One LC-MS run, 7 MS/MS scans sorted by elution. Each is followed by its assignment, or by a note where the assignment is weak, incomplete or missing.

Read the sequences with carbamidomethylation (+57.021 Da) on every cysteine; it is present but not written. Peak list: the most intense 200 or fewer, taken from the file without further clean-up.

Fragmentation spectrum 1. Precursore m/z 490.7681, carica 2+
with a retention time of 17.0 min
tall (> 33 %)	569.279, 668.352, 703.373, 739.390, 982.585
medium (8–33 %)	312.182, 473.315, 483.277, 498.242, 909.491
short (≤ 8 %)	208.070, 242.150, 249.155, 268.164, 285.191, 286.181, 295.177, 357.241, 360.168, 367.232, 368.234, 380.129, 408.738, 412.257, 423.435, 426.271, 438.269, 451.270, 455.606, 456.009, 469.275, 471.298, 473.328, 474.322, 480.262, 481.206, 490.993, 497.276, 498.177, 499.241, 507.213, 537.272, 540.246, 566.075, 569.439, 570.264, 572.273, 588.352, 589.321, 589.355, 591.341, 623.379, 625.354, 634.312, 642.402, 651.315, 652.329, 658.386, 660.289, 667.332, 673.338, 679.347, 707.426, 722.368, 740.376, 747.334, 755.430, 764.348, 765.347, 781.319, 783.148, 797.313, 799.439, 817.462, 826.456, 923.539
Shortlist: none found
Neutral mass: 979.522 Da

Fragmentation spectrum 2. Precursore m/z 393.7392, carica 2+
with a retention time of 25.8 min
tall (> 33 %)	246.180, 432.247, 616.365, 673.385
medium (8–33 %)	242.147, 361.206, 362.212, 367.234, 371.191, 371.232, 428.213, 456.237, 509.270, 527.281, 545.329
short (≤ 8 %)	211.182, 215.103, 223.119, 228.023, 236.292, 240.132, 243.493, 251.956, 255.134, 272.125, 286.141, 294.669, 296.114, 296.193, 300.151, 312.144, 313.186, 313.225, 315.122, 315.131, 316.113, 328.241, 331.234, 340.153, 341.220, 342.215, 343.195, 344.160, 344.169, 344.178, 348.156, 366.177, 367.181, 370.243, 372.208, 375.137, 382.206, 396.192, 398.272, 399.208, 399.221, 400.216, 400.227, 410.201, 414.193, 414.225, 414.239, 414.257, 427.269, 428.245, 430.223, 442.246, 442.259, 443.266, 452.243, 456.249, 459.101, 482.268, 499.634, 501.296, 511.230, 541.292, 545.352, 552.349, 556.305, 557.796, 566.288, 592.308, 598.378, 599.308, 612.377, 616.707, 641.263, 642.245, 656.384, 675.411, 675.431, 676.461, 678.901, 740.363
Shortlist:
- LGALADVK (confidence 0.95)
Modified residues: none; Backbone bonds with an ion: 6 of 7; Protein match: MobA-like NTP transferase domain protein (CCNA_01211, A0A0H3C7K8); Neutral mass: 785.464 Da; Order taken from the database: V7-K8
Matched peaks: 246.180 y2 +VK, 361.206 y3 +D, 432.247 y4 +A, 545.329 y5 +L, 616.365 y6 +A, 673.385 y7 +G, 242.147 b3 +LGA, 541.292 b6 +LAD, 343.195 y3-H2O, 344.178 y3-NH3, 414.239 y4-H2O, 215.103 int(DV), 313.186 int(GALA), 371.191 int(ALAD), 399.221 int(LADV)

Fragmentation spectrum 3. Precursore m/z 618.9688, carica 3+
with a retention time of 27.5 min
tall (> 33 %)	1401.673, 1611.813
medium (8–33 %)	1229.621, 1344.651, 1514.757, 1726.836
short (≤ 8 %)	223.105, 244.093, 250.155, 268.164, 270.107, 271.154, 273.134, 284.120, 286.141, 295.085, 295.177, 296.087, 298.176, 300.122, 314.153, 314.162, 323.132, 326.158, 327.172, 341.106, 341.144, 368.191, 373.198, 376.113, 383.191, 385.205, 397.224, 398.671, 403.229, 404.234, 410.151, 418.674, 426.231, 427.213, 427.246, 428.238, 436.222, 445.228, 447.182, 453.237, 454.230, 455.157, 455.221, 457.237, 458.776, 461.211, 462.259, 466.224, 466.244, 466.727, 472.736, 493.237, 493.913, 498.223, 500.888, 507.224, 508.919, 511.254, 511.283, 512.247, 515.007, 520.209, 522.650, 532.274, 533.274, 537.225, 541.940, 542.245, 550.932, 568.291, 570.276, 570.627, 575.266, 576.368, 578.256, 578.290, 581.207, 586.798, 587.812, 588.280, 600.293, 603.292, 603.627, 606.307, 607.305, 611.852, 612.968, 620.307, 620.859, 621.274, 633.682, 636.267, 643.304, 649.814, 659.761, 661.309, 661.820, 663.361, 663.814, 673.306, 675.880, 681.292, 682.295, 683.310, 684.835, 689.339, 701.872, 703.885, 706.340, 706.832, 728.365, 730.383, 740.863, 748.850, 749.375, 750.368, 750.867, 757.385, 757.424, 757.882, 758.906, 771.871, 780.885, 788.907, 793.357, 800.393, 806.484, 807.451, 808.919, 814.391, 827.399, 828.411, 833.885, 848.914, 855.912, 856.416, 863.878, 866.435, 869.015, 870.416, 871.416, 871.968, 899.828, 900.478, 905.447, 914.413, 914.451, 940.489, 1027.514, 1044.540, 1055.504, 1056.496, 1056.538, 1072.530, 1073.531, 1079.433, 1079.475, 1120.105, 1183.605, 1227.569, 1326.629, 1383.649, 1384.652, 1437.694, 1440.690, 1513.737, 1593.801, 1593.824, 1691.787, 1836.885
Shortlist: unidentified
Neutral mass: 1853.885 Da

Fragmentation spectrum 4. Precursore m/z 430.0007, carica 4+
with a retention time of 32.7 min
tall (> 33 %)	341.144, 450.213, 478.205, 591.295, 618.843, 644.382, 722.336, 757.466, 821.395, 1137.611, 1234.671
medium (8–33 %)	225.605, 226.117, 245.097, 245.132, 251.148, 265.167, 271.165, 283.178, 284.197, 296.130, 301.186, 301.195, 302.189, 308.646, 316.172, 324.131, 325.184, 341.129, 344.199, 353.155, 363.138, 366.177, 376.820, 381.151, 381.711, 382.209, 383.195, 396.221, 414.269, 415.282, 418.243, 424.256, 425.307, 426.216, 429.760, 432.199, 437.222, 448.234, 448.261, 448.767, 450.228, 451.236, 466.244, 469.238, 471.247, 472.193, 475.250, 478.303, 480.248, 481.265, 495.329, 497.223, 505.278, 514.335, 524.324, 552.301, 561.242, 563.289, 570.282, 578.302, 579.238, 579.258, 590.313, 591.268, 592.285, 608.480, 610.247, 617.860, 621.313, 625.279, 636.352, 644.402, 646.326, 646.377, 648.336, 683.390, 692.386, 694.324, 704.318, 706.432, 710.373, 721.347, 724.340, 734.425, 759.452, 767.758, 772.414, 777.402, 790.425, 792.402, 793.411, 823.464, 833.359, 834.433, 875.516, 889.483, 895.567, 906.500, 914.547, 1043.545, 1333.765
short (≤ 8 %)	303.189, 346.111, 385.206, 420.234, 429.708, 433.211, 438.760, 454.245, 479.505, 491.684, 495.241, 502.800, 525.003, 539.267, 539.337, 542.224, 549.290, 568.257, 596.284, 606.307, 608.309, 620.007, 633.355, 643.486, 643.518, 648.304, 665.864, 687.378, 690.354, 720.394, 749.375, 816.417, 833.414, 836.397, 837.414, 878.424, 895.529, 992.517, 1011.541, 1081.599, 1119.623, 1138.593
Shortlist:
- AVALKPGADHIMVIGPK (confidence 0.90)
Modified residues: none; Backbone bonds with an ion: 8 of 16; Protein match: Copper(I)-binding protein (CCNA_03617, A0A0H3CFF5); Neutral mass: 1715.974 Da; Order taken from the database: A1-K5, G7-A8, M12-V13, G15-K17
Matched peaks: 301.186 y3 +GPK, 414.269 y4 +I, 644.382 y6 +MV, 757.466 y7 +I, 505.278 y9++ +DH, 1137.611 y11 +GA, 1234.671 y12 +P, 823.464 b9, 283.178 y3-H2O, 992.517 y9-NH3

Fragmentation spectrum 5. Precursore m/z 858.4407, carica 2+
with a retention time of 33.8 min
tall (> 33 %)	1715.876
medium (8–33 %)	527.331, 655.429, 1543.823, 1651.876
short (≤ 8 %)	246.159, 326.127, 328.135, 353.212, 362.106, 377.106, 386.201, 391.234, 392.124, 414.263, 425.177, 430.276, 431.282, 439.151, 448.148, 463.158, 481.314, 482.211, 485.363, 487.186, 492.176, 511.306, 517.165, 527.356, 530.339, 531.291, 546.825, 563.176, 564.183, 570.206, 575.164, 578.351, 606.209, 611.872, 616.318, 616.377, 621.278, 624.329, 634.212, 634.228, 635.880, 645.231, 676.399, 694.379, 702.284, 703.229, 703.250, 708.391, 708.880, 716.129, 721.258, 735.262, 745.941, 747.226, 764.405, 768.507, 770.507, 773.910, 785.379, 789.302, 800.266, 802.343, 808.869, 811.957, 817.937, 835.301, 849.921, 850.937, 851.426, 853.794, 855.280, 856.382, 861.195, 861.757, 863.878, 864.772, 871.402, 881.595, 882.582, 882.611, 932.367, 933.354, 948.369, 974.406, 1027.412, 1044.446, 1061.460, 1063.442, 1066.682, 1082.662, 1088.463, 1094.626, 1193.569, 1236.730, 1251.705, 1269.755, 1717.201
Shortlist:
- GDGAM[Oxidation]DASNLLKPALAR (confidence 0.99)
Modified residues: oxidation on M5; Backbone bonds with an ion: 11 of 16; Protein match: Chaperone protein ClpB (clpB, Q9A9T4); Neutral mass: 1714.867 Da; Order taken from the database: G1-D2, G3-A4, S8-N9, A14-L15, A16-R17
Matched peaks: 246.159 y2 +AR, 430.276 y4 +AL, 527.331 y5 +P, 655.429 y6 +K, 768.507 y7 +L, 881.595 y8 +L, 1082.662 y10 +SN, 708.391 y13++ +M[Oxidation]DA, 1543.823 y15 +GA, 448.148 b5, 563.176 b6 +D, 634.212 b7 +A, 948.369 b10 +SNL, 1061.460 b11 +L, 1251.705 y12-NH3, 703.229 b8-H2O, 849.921 p-NH3++, 1715.876 p, 386.201 int(ASNL), 431.282 y4 M+1

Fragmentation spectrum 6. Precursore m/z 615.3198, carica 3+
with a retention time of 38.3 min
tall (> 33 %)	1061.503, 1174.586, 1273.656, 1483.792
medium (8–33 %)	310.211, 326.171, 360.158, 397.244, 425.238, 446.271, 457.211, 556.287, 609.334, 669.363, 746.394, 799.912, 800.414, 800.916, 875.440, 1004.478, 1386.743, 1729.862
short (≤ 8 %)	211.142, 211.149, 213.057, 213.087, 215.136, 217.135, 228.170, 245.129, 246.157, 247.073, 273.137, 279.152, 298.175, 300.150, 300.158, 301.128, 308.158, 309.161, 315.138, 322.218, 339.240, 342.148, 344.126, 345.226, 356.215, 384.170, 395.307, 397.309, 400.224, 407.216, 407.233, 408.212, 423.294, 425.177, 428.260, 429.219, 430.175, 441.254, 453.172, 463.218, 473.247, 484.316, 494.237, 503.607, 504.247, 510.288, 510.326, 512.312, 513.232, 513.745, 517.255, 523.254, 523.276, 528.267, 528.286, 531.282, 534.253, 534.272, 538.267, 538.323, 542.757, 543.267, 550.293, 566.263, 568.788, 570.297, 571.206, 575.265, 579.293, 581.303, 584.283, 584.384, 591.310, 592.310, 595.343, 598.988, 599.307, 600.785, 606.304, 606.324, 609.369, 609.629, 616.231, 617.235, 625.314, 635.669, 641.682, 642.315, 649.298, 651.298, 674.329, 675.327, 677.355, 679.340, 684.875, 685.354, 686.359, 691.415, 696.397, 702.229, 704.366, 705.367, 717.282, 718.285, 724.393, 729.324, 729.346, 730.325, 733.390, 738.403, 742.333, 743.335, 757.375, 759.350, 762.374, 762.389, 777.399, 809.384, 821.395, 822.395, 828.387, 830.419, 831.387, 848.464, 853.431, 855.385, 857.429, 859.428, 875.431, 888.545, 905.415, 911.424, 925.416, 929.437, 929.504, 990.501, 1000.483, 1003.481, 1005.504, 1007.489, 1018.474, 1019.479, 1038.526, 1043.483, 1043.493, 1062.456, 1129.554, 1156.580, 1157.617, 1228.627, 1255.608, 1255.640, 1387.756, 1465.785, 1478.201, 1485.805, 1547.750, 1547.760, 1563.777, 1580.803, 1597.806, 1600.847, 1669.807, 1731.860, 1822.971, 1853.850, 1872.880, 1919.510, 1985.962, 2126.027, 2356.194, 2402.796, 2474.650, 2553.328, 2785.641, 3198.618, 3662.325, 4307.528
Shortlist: unidentified
Neutral mass: 1842.938 Da
Some peaks fit a peptide that may have been co-isolated: IMDPLVIGEEHYTVAR, 3+, precursor 614.99. Ions: 245.129 b2, 246.157 y2, 345.226 y3, 360.158 b3, 446.271 y4, 457.211 b4, 570.297 b5, 609.334 y5, 669.363 b6, 746.394 y6, 875.440 y7, 1004.478 y8, 1061.503 y9, 1174.586 y10, 1273.656 y11, 1386.743 y12, 1483.792 y13, 1729.862 y15

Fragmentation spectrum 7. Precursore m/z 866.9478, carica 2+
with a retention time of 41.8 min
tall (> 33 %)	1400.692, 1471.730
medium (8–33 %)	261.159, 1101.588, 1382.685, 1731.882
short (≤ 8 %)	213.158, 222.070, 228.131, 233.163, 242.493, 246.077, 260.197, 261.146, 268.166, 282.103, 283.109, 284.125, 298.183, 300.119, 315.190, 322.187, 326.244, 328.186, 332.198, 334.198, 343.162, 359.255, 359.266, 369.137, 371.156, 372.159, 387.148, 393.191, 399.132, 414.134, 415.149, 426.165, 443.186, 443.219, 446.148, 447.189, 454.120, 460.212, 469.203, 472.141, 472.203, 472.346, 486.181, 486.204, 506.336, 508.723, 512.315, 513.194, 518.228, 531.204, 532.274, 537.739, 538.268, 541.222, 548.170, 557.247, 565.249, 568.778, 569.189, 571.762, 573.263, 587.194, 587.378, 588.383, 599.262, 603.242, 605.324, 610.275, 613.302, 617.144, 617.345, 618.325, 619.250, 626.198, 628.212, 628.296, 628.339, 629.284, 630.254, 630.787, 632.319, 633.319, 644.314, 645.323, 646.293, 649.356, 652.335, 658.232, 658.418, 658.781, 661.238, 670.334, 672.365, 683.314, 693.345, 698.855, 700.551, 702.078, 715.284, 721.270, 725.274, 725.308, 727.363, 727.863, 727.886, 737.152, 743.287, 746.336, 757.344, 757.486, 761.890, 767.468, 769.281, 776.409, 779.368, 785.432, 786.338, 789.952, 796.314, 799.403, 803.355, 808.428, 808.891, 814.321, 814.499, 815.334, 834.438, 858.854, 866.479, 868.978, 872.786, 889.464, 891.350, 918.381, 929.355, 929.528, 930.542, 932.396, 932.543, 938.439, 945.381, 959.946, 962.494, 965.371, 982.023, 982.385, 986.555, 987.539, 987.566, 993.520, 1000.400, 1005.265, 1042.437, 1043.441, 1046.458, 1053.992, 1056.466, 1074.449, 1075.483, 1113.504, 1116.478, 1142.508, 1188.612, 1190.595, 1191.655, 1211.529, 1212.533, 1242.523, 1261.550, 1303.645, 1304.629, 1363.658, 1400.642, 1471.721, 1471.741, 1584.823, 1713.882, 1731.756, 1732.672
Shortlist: no confident match
Neutral mass: 1731.881 Da

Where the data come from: Source organism: Caulobacter vibrioides NA1000. Sample conditions: strain: NA1000; material: whole cells. Peptides were generated by digestion with trypsin. The mass spectrometer was timsTOF Pro.